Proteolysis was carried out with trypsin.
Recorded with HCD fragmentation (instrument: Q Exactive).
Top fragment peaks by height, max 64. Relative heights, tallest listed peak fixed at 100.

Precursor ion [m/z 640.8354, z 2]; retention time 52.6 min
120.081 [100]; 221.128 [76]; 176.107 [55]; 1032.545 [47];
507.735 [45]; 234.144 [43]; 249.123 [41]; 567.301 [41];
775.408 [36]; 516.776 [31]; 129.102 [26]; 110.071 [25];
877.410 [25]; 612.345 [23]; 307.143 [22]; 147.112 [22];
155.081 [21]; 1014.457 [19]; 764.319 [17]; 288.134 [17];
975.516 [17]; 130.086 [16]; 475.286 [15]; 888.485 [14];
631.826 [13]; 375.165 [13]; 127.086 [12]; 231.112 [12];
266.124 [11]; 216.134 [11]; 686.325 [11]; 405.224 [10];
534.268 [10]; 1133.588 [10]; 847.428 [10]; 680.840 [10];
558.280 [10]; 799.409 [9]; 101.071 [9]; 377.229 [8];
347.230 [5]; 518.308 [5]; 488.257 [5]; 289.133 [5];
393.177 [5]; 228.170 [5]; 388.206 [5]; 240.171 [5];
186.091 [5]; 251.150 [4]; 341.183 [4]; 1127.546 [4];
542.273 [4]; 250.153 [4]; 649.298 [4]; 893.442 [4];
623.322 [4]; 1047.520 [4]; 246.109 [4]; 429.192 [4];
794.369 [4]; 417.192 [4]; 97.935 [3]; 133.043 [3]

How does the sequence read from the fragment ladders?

The neutral mass calculated from the precursor m/z 640.8354 and charge 2+ is 1279.656 Da.

y ions read from the C-terminal end; the starting point is water plus a proton (19.018):
y1 147.112: +128.094 = K
y2 234.144: +87.032 = S
y3 347.230: +113.086 = L/I
y4 475.286: +128.056 = Q
y5 612.345: +137.059 = H
y6 775.408: +163.063 = Y
y7 888.485: +113.077 = L/I
y8 975.516: +87.031 = S
y9 1032.545: +57.029 = G
y10 1133.588: +101.043 = T
Intact peptide (MH+) less the final y ion: 147.08 = F

b ions read from the N-terminal end; the starting point is a proton (1.007):
b2 249.123: +248.116 = a gap consistent with F + T
b4 393.177: +144.054 = a gap consistent with G + S
b? 1047.520: +654.343 = a stretch that the mass alone does not identify
From: last b ion; to: whole peptide (MH+ - H2O); difference: 215.13 = a gap consistent with K + S

Spectrum assigned to FTGSIYHQISK (calc. 1279.656 Da). The steps do not tell L from I, so the letters chosen there are not shown by the ladders.

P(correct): 99%
Interpreted peaks: y1 (147.112), y2 (234.144), y3 (347.230), y4 (475.286), y5 (612.345), y6 (775.408), y6++ (388.206), y7 (888.485), y8 (975.516), y9 (1032.545), y9++ (516.776), y10 (1133.588), y10++ (567.301), b2 (249.123), b4 (393.177), b9 (1047.520), y1-H2O (129.102), y1-NH3 (130.086), y2-H2O (216.134), b2-H2O (231.112), b3-H2O (288.134), b4-H2O (375.165), a2 (221.128), precursor-H2O++ (631.826), int. TGS (246.109), int. HQ (266.124), int. IYHQ (542.273), immonium Q (101.071), immonium H (110.071), immonium F (120.081)